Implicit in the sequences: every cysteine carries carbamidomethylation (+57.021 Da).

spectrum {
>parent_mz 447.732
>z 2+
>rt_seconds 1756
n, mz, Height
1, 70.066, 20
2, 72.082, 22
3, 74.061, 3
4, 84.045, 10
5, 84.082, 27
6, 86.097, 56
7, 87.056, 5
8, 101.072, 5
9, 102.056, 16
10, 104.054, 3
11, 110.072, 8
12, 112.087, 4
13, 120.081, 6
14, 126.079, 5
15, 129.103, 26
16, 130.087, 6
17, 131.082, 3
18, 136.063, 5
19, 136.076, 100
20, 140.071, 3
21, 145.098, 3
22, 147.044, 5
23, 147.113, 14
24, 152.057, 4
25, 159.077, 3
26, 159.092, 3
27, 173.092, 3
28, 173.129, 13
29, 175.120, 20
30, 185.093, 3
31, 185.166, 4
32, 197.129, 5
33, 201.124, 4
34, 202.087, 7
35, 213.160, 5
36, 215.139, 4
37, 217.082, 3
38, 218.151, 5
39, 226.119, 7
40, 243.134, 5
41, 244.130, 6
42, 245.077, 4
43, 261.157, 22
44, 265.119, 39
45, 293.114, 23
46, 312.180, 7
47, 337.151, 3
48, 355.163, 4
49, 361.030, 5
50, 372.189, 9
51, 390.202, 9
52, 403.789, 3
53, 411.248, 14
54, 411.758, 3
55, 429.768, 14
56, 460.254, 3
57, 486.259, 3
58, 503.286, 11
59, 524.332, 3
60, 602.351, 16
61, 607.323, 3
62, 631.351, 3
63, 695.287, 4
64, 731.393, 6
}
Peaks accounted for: {"V immonium": 72.082, "E-H2O immonium": 84.045, "K-NH3 immonium": 84.082, "L/I immonium": 86.097, "N immonium": 87.056, "E immonium": 102.056, "y(1)-H2O": 129.103, "y(1)-NH3": 130.087, "Y immonium": 136.076, "y(1)": 147.113, "VL-CO internal": 185.166, "VL internal": 213.160, "LE-CO internal": 215.139, "LE internal": 243.134, "y(2)-NH3": 244.130, "y(2)": 261.157, "a(2)": 265.119, "b(2)": 293.114, "y(3)-H2O": 372.189, "y(3)": 390.202, "y(4)-NH3": 486.259, "y(4)": 503.286, "y(5)": 602.351, "y(6)": 731.393}
Proposed sequence: YEVLENK
Posterior probability: 99%
PTMs: none
Molecular formula: C40H63N9O14
Calculated monoisotopic mass: 893.4494 Da
Matched intensity: 66%
Bond coverage: 6 of 6
Source protein: Structural maintenance of chromosomes protein 2 (SMC2, O95347)

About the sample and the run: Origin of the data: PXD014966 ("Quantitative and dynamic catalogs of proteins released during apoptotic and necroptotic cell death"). The biological material was derived from Homo sapiens. Sample details: time: 3 h; method: label-free. Cleaved with trypsin. Peptide fragmentation: HCD.